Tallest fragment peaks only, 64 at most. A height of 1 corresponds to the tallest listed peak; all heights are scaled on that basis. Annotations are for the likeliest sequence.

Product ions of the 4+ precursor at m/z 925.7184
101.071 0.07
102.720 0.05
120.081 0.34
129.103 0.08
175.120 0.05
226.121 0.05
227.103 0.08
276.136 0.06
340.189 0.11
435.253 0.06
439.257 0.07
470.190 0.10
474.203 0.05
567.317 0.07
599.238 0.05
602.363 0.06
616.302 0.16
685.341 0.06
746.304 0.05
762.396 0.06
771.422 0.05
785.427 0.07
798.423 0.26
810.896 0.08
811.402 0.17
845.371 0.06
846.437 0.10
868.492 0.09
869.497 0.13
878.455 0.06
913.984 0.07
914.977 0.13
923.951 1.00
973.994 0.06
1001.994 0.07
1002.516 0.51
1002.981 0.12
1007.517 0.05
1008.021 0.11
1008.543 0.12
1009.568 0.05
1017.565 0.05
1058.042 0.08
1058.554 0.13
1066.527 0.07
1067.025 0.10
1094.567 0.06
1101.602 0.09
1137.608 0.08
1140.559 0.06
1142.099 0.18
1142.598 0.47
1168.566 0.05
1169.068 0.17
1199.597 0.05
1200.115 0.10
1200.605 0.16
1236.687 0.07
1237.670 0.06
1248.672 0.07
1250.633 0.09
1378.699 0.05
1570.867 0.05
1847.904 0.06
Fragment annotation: y17^2+ = 923.951, y9 = 1002.516, immonium F = 120.081, b8 = 798.423, y17^3+ = 616.302, b10 = 1008.543, PIE internal = 340.189, y7 = 846.437, b21-H2O^2+ = 1067.025, PEAGD internal = 470.190, y10 = 1101.602, y15^2+ = 810.896, b11 = 1137.608, PE internal = 227.103, PIEV internal = 439.257, b12 = 1236.687, immonium Q = 101.071, y19^2+ = 1001.994, y11 = 1248.672, PIEVQ internal = 567.317, y20^2+ = 1066.527, b9-NH3 = 878.455, y5 = 602.363, y22^2+ = 1168.566, PEAGDE internal = 599.238, y1 = 175.120, AGP internal = 226.121
Hits:
1. IKEAGPAMPIEVQGFEGVPEAGDEFVGVEDEKVAR 0.90
Mods: none; Elemental formula: C163H255N41O55S; Precursor error: +8.3 ppm; Share of listed intensity explained: 53%; From protein: Translation initiation factor IF-2 (infB, A0A4P6HNW6); Location: 696-730; Precursor neutral mass: 3698.844 Da; Order taken from the database: I1-M8, P9-I10, G14-F15, G17-V18, P19-E20, A21-E24, G27-V28, E29-D30, E31-A34

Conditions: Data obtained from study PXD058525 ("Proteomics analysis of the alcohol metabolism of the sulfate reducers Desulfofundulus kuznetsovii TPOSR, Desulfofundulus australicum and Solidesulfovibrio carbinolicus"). The sample: material: cells; genotype: wild type; treatment: electron donor: ethanol; dose: 20 mM; medium: sulfate basal medium with cobalt and vitamin B12; time: mid-exponential phase. The protease here was trypsin. These are HCD spectra acquired on Orbitrap Exploris 480.